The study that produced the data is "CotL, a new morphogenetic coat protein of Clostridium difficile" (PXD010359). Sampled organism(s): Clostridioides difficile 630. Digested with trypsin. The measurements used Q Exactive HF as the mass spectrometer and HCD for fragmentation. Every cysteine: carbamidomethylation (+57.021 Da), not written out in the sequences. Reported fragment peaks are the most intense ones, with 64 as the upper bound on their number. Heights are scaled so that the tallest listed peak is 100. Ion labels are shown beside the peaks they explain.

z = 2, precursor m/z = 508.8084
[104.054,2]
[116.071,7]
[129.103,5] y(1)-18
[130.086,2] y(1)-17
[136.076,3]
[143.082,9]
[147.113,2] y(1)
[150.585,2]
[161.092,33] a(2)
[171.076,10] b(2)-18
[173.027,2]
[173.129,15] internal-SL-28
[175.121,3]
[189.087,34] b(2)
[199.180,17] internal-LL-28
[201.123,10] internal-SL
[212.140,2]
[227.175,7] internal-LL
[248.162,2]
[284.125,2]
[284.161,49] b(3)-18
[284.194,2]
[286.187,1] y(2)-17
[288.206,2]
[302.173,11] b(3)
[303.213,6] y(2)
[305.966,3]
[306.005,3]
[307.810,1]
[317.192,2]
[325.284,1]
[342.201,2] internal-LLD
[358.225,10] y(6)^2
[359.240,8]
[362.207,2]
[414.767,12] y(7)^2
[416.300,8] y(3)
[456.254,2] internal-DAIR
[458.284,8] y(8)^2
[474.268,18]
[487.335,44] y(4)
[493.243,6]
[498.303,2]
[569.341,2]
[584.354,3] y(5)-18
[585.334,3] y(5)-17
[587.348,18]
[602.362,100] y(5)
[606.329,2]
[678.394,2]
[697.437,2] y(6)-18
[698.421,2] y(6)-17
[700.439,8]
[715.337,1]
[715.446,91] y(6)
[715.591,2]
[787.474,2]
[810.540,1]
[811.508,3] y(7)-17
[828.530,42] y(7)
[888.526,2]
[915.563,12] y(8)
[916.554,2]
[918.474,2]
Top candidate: TSLLDAIRK 0.99
Modifications: none
Chemical formula: C44H81N13O14
Precursor mass error: -0.3 ppm
Intensity explained: 81%
Bonds covered: 8 of 8
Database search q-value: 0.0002
Protein: Translation initiation factor IF-2 (infB, Q18BH4)
Protein's organism: Clostridioides difficile
Residues the ladder does not order: none